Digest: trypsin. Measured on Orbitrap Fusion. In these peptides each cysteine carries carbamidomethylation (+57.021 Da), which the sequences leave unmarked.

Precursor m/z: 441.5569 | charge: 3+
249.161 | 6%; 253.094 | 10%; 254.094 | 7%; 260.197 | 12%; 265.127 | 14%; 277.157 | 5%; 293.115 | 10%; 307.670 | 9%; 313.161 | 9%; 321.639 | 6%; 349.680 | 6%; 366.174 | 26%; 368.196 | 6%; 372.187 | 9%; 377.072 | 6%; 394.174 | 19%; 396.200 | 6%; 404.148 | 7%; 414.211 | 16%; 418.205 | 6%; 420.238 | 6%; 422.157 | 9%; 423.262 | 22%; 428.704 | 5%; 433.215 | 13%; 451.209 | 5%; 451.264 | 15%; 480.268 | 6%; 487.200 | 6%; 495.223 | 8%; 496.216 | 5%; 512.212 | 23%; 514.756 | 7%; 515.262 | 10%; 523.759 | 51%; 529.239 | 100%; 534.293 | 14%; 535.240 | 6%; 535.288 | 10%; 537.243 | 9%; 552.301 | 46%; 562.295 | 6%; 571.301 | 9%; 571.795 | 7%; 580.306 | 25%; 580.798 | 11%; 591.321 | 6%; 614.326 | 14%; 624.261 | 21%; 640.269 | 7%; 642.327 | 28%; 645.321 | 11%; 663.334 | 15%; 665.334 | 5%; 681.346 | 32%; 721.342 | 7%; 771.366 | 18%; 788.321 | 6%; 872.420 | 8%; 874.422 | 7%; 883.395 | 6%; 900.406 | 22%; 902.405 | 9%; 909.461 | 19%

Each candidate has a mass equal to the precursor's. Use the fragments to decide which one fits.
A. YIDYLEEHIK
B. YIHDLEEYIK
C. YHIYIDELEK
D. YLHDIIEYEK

YIHDLEEYIK, candidate B.

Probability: 0.99
Fragment assignments:
b4 529.239
y8 2+ 523.759
y4 552.301
y5 681.346
b5 642.327
y9 2+ 580.306
b7 900.406
y3 423.262
y7 909.461
b6 771.366
b3 414.211
y5-H2O 663.334
b4 2+ 265.127
y4-H2O 534.293
y2 260.197
HD internal 253.094
EY internal 293.115
EEY internal 422.157
y9-H2O 2+ 571.301
HDLE internal 495.223
a7 872.420
y9-NH3 2+ 571.795
y8-H2O 2+ 514.756
EEY-H2O internal 404.148
a2 249.161
b3-H2O 396.200
LEEY internal 535.240
b2 277.157